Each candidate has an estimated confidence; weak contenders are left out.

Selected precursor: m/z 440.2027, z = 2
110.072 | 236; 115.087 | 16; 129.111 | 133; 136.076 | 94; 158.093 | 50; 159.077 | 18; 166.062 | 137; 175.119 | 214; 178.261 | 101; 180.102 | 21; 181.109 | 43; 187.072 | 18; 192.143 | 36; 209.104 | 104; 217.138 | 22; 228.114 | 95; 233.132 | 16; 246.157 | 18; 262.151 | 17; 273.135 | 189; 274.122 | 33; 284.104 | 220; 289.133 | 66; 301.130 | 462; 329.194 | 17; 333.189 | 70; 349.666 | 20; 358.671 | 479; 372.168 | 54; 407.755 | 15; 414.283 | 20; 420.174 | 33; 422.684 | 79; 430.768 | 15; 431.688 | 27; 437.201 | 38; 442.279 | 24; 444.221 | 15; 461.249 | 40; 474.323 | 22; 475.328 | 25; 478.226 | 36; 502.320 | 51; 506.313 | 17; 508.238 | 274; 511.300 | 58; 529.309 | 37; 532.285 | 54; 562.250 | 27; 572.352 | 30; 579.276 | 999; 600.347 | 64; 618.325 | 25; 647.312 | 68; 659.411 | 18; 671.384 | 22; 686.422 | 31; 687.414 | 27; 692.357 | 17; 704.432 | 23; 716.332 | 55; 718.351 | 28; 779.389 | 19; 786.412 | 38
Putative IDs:
* YHAAMMR - 99%
Error: +2.0 ppm
Share of listed intensity explained: 65%
Bonds covered: 5 of 6
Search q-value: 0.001
Protein match: Probable Xaa-Pro dipeptidase protein (RHE_CH03021, Q2K5U8)
Protein positions: 245-251
Taxon: Rhizobium etli
Residues the ladder does not order: none
Explained peaks:
175.119,y1
437.201,y3
508.238,y4
579.276,y5
716.332,y6
358.671,y6^2
301.130,b2
372.168,b3
158.093,y1-17
289.133,y2-17
420.174,y3-17
562.250,y5-17
273.135,a2
431.688,p-17^2
181.109,int HA-28
209.104,int HA
274.122,int AAM
110.072,immonium H
136.076,immonium Y

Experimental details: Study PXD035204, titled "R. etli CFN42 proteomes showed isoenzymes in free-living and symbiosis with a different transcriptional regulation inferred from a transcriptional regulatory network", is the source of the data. Species sampled: Rhizobium etli CFN 42. Cells lysed in urea/CHAPS, reduced, alkylated with IAA, ethanol-precipitated, lysines chemically acetylated, trypsin-digested, SDC removed; nano-LC-MS/MS on Orbitrap, MaxQuant label-free identification. Peptides were generated by digestion with trypsin. Acquired on LTQ with HCD.